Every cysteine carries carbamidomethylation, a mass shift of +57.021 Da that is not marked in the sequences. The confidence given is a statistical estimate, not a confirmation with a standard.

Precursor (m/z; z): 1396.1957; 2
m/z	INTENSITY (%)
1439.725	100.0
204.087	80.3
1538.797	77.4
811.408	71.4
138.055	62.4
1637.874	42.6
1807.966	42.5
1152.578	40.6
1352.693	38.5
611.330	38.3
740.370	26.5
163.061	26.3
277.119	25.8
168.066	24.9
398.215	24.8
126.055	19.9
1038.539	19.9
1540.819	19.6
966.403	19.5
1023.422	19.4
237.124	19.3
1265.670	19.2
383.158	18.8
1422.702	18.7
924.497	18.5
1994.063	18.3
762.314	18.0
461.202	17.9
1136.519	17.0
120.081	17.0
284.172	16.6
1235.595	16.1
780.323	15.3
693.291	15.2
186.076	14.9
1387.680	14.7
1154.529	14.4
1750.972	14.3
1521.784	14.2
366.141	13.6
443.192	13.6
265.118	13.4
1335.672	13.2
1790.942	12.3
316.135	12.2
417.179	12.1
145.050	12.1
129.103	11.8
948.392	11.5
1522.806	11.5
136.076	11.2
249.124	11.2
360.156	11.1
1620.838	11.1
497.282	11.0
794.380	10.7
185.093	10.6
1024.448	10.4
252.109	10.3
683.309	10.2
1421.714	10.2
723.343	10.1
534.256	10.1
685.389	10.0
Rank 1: FETTMTSWGLVVSSINNIAENVNHK
Assignment confidence: 99%
Calculated monoisotopic mass: 2790.3647 Da | Matched intensity: 67% | Protein match: Cobalamin binding intrinsic factor (CBLIF, P27352) | Organism: Homo sapiens | Precursor neutral mass: 2790.377 Da
Fragment ions: 1439.725 y13, 1538.797 y14, 811.408 y7, 1637.874 y15, 1807.966 y17, 1152.578 y10, 1352.693 y12, 611.330 y5, 740.370 y6, 277.119 b2, 398.215 y3, 1038.539 y9, 966.403 b8-H2O, 1023.422 b9-H2O, 1265.670 y11, 1422.702 y13-NH3, 924.497 y8, 1994.063 y18, 461.202 b4-H2O, 1136.519 b10-H2O, 120.081 immonium F, 284.172 y2, 1235.595 b11-H2O, 780.323 b7-H2O, 693.291 b6-H2O, 1387.680 precursor-NH3 2+, 1154.529 b10, 1750.972 y16, 1521.784 y14-NH3, 1335.672 y12-NH3, 1790.942 y17-NH3, 129.103 y1-H2O, 249.124 a2, 360.156 b3-H2O, 1620.838 y15-NH3, 497.282 y4, 794.380 y7-NH3, 252.109 int. NH, 1421.714 y13-H2O, 723.343 y6-NH3

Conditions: The sample under study is from Homo sapiens. Digestion was done with trypsin. The technique used to fragment the peptides was HCD.